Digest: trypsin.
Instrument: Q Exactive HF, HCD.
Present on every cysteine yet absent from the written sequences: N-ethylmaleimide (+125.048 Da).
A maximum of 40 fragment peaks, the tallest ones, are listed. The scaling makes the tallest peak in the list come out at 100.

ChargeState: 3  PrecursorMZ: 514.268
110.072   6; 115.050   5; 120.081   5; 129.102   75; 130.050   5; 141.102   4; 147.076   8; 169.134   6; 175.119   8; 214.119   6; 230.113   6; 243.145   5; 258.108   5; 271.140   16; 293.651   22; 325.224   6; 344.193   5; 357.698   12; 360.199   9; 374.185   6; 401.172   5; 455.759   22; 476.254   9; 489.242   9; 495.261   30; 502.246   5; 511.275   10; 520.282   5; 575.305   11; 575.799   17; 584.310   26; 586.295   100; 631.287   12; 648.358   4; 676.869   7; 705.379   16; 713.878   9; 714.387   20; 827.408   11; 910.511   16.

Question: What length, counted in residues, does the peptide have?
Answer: 12 amino acid residues.

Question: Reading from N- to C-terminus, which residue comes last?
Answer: It is arginine (R).

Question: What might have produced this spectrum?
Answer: MK[+114.0429]QEPVKPEQGR
How sure: 99%

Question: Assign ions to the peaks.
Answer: {"175.12": "y1+", "230.11": "int QE-CO", "258.11": "int QE", "293.65": "y5++", "325.22": "int PVK", "357.70": "y6++", "360.20": "y3+", "374.19": "b2+", "455.76": "y8++", "489.24": "y4+", "502.25": "b3+", "511.28": "y9-H2O++", "520.28": "y9++", "575.31": "y10-H2O++", "575.80": "y10-NH3++", "584.31": "y10++", "586.30": "y5+", "631.29": "b4+", "705.38": "y11++", "714.39": "y6+", "827.41": "b6+", "910.51": "y8+"}

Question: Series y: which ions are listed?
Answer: y1, y3, y4, y5, y6, y8, y9, y10 and y11.